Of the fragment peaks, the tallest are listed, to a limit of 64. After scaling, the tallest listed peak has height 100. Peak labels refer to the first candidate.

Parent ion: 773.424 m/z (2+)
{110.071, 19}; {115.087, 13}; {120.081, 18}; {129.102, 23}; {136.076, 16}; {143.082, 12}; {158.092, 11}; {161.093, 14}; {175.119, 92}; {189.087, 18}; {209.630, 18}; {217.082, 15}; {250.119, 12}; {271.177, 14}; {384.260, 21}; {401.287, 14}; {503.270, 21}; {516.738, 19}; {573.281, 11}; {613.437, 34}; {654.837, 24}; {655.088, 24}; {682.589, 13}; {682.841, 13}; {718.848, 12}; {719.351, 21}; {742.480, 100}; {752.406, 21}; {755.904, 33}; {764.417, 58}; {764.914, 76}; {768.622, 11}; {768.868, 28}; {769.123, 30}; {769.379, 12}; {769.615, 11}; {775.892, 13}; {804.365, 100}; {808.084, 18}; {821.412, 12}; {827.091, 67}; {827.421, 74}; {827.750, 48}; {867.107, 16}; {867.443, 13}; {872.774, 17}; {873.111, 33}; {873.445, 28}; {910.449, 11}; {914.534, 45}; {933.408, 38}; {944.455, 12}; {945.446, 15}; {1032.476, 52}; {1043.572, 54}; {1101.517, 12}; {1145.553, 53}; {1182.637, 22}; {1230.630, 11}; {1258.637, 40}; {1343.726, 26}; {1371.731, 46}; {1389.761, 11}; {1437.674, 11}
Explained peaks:
115.087: a2
120.081: Imm-F
143.082: b2
158.092: y1-NH3
175.119: y1
271.177: y2-NH3
384.260: y3-NH3
401.287: y3
503.270: b5
516.738: b10²⁺
573.281: b11²⁺
613.437: y5
742.480: y6
764.417: precursor-H2O²⁺
764.914: precursor-NH3²⁺
804.365: b8
914.534: y8
933.408: b9
1032.476: b10
1043.572: y9
1145.553: b11
1182.637: y10-NH3
1258.637: b12
1343.726: a13
1371.731: b13
ID: AAGFREGDEVILLR
Estimated probability: 99%
Mods: none
Molecular formula: C68H112N20O21
Explained intensity: 55%
Bond coverage: 9 of 13
Species: Akkermansia muciniphila
Measured neutral mass: 1544.833 Da

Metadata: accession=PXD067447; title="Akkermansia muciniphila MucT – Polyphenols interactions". The biological source of the sample is Akkermansia muciniphila ATCC BAA-835. Sample conditions: strain: MucT (ATCC BAA-835); material: cells; medium: basal medium; treatment: vehicle control; time: 21 h. Enzymatic digestion was performed using trypsin. MS instrument: Orbitrap Exploris 480 | fragmentation: HCD.